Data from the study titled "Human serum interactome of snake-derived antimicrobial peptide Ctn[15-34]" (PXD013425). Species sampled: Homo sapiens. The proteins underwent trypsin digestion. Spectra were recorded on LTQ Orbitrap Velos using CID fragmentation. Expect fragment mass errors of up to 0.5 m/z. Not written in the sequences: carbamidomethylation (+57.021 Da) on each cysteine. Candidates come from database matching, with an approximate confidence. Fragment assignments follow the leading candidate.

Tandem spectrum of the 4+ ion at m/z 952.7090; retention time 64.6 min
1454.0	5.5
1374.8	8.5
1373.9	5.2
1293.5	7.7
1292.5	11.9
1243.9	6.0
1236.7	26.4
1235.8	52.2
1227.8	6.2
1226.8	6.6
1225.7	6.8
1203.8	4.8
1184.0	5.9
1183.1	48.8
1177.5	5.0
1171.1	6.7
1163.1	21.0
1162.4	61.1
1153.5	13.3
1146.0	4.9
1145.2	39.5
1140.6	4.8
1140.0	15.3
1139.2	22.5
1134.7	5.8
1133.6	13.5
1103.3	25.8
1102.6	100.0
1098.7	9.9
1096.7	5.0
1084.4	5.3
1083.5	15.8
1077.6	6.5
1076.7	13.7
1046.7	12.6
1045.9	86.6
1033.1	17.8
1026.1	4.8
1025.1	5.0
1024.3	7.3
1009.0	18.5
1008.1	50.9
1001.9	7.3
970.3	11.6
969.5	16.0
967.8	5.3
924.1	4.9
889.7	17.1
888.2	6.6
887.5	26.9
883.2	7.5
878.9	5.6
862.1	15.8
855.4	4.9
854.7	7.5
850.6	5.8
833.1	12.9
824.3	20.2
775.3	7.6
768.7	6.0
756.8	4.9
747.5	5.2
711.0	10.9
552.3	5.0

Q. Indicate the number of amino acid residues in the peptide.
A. 33 amino acid residues.

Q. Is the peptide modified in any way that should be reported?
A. None.

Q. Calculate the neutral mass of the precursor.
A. The m/z less the proton mass (1.00728), all multiplied by 4, is 3806.807 Da.

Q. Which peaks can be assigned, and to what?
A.
y6	747.5
y12^2	711.0
y14^2	833.1
y15^2	889.7
y18^2	1033.1
y19^2	1076.7
y20^2	1133.6
y21^2	1162.4
y22^2	1235.8
y22^3	824.3
y23^2	1292.5
y23^3	862.1
y24^2	1373.9
y25^3	969.5
y26^3	1008.1
y27^3	1045.9
y28^3	1083.5
y29^3	1102.6
y30^3	1145.2
b10	1225.7
b10 M+1	1226.8

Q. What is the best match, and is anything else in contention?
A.
* VYLQGLIDCYLFGNSSTVLEDSKSNEKAEEWGR: very high, 99%

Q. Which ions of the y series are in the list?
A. y6, y12, y14, y15, y18, y19, y20, y21, y22, y23, y24, y25, y26, y27, y28, y29 and y30.

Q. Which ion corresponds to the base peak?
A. The ion observed at m/z 1102.6 is y29^3. It represents the last 29 residues (GLIDCYLFGNSSTVLEDSKSNEKAEEWGR), charge 3+.